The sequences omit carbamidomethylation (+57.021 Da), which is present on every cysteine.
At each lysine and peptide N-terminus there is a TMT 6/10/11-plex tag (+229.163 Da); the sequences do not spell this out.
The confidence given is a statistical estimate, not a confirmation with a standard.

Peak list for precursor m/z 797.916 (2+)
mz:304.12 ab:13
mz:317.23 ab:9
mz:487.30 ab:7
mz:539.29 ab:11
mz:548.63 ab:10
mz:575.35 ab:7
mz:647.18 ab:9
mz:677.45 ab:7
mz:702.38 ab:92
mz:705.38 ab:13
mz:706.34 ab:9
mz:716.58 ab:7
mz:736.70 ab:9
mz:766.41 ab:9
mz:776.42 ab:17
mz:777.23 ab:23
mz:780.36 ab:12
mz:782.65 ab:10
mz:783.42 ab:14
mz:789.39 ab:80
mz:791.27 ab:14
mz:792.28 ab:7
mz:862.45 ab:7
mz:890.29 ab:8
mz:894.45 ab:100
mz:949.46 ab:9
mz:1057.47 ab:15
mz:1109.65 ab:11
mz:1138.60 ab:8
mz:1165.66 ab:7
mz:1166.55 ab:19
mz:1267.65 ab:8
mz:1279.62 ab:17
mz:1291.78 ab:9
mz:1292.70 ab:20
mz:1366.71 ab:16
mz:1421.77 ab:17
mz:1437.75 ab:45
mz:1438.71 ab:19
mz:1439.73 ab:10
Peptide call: SLGSMVGSLTEER - very strong
Modified residues: only the fixed ones
Elemental formula: C63[13C]4H116N17[15N]O24S
Calculated monoisotopic mass: 1593.8235 Da
Share of listed intensity explained: 16%
Bonds covered: 7 of 12
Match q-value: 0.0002
Source protein: UDP-glucuronosyltransferase (Ugt2b34l1, F1LTB8)
Position in protein: 309-321
Measured neutral mass: 1593.817 Da
Termini: one end was not made by the enzyme
Order taken from the database: S4-M5, G7-S8, L9-E11, E12-R13
Fragment annotation:
a(6)+ 776.42
y(7)+ 791.27
y(2)+ 304.12
b(5)+ 705.38
y(5)+ 647.18
b(1)+ 317.23
b(11)+ 1291.78
y(8)+ 890.29
b(3)+ 487.30
y(11)+ 1165.66
a(5)+ 677.45
y(7)+ iso1 792.28

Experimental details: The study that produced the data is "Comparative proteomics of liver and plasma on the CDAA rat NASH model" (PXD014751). Sample organism: Rattus norvegicus. Conditions of this sample: strain: Han Wistar (RjHan:WI); time: 12 weeks on diet; diet: CDAA and CSAA animals mixed in one TMT plex. Protein cleavage by trypsin. How were the spectra acquired? On Orbitrap Fusion Lumos, using CID. Fragment masses are of low resolution, good to about 0.5 m/z.